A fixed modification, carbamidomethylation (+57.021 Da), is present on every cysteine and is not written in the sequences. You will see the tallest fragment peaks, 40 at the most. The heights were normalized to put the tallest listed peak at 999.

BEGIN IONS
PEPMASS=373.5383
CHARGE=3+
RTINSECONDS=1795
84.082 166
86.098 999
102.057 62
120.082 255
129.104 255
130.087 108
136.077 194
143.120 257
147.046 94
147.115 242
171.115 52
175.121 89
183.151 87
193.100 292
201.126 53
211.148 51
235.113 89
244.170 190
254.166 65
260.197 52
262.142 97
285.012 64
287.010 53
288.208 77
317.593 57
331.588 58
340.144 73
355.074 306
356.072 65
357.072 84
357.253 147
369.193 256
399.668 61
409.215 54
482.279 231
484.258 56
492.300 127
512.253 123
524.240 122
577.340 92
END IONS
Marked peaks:
y1+ +K	147.115
y2+ +D	262.142
y3+ +F	409.215
y4+ +D	524.240
b2+ +RP	254.166
b3+ +D	369.193
b4+ +L	482.279
y1-H2O+	129.104
y1-NH3+	130.087
K-NH3 immonium	84.082
L/I immonium	86.098
F immonium	120.082
Best candidate: RPDLIDFDK (very strong, 99%)
Modified residues: none; Chemical formula: C50H79N13O16; Measured neutral mass: 1117.593 Da; Termini: one end was not made by the enzyme; Order taken from the database: R1-P2

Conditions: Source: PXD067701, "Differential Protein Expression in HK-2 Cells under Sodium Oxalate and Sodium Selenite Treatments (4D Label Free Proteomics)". The specimen is from Homo sapiens. The sample: strain: HK-2; material: cells; treatment: sodium oxalate. Digested with trypsin. Mass spectrometer Q Exactive, fragmentation HCD.